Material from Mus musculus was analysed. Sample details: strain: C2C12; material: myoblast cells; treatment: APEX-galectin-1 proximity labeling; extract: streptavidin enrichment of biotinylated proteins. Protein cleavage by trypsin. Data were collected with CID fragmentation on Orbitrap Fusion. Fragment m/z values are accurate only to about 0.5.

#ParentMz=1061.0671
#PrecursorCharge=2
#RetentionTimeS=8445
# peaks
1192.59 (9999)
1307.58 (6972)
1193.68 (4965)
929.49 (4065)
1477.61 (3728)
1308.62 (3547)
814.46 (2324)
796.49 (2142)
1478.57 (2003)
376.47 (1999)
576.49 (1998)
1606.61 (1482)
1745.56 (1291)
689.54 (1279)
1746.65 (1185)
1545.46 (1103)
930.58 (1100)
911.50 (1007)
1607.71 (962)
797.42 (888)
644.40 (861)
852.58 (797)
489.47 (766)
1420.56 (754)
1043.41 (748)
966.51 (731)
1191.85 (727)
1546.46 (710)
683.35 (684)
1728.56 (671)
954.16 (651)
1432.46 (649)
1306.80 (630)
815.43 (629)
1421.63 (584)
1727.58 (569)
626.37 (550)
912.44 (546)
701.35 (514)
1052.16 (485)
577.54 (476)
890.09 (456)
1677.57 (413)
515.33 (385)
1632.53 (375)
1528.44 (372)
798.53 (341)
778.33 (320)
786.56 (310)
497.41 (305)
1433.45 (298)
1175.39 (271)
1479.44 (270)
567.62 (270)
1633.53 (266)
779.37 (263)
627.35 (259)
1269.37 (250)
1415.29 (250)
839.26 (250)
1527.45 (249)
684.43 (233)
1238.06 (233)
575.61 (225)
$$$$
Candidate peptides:
- ITQTAEGLDPENYLSIK[TMT6plex] [99%]
PTMs: a TMT 6/10/11-plex tag on K17 | Formula: C91[13C]4H154N21[15N]O32 | Monoisotopic mass: 2120.1204 Da | Precursor mass error: -0.4 ppm | Explained intensity: 78% | Cleavages seen: 13 of 16 | Residues the ladder does not order: I1-T2, T4-A5, P10-E11
Peak assignments: 376.47 -> y1 +K[TMT6plex], 489.47 -> y2 +I, 576.49 -> y3 +S, 689.54 -> y4 +L, 852.58 -> y5 +Y, 966.51 -> y6 +N, 1192.59 -> y8 +PE, 1307.58 -> y9 +D, 1477.61 -> y11 +GL, 1606.61 -> y12 +E, 890.09 -> y14^2+ +TA, 954.16 -> y15^2+ +Q, 515.33 -> b5, 644.40 -> b6 +E, 701.35 -> b7 +G, 814.46 -> b8 +L, 929.49 -> b9 +D, 497.41 -> b5-H2O, 626.37 -> b6-H2O, 683.35 -> b7-H2O, 796.49 -> b8-H2O, 911.50 -> b9-H2O, 786.56 -> a8, 1052.16 -> precursor-H2O^2+, 577.54 -> y3 iso1, 815.43 -> b8 iso1, 930.58 -> b9 iso1, 1193.68 -> y8 iso1, 1308.62 -> y9 iso1, 1478.57 -> y11 iso1, 1607.71 -> y12 iso1